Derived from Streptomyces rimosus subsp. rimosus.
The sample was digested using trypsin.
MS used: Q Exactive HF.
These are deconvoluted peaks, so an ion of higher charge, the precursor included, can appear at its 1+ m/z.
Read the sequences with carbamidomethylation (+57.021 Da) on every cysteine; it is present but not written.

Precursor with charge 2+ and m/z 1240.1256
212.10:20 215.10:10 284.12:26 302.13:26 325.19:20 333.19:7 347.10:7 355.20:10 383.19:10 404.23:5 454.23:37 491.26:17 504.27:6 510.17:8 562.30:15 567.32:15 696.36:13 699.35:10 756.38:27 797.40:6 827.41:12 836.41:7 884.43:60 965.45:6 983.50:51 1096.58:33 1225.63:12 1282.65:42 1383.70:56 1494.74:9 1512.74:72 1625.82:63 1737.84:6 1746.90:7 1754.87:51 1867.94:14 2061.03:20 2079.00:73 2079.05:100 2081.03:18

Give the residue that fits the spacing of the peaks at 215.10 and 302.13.
Difference 87.03, in line with serine (S) (residue mass 87.03).

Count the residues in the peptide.
25 amino acid residues.

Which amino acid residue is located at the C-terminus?
Arginine, symbol R.

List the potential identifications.
- VDSVPNLEIETGEIVGAGHASATGR, 0.99

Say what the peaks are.
int PN	212.10
b2	215.10
b3-H2O	284.12
b3	302.13
int PNL	325.19
y3	333.19
b4-H2O	383.19
y4	404.23
int PNLE	454.23
y5	491.26
y6	562.30
int PNLEI	567.32
int PNLEIE	696.36
y7	699.35
y8	756.38
y9	827.41
b8-H2O	836.41
y10	884.43
y11	983.50
y12	1096.58
y13	1225.63
y14	1282.65
y15	1383.70
y16-H2O	1494.74
y16	1512.74
y17	1625.82
y18-NH3	1737.84
y18	1754.87
y19	1867.94
y21-H2O	2061.03
y21	2079.05

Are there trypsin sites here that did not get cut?
Missed cleavages: none.